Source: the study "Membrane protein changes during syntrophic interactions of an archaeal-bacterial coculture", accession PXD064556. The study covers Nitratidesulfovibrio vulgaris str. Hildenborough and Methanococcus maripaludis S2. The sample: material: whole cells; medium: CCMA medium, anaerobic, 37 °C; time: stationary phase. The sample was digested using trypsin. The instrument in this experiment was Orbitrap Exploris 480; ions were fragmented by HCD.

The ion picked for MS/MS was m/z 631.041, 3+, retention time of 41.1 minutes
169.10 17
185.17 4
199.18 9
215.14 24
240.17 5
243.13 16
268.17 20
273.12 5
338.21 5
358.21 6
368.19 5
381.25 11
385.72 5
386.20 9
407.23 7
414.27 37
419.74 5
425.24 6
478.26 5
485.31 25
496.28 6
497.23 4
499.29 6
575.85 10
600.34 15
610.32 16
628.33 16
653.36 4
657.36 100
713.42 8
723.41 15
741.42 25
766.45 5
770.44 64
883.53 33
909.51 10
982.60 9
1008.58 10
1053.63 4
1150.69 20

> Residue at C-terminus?
K = lysine.

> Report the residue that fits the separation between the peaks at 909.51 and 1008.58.
The step is 99.07; valine (V) has residue mass 99.07 and matches it.

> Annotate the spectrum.
414.27 y4, 485.31 y5, 600.34 y6, 657.36 y7, 770.44 y8, 385.72 y8 2+, 883.53 y9, 982.60 y10, 1053.63 y11, 1150.69 y12, 575.85 y12 2+, 243.13 b2, 628.33 b7, 741.42 b8, 909.51 b10, 1008.58 b11, 338.21 b3-H2O, 425.24 b4-H2O, 496.28 b5-H2O, 610.32 b7-H2O, 723.41 b8-H2O, 215.14 a2, 713.42 a8, 169.10 internal PA, 268.17 internal GIP, 273.12 internal SAGG, 381.25 internal IPAV

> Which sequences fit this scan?
1. EILSAGGIPAVIIGDAPGIK	99%

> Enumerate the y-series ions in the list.
y4, y5, y6, y7, y8, y9, y10, y11 and y12.

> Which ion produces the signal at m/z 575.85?
The identity of the m/z 575.85 peak is y12 2+: the last 12 residues (PAVIIGDAPGIK), charge 2+.

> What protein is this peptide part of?
F420-dependent methylenetetrahydromethanopterin dehydrogenase (mtd, Q6M099, Methanococcus maripaludis), residues 81 to 100.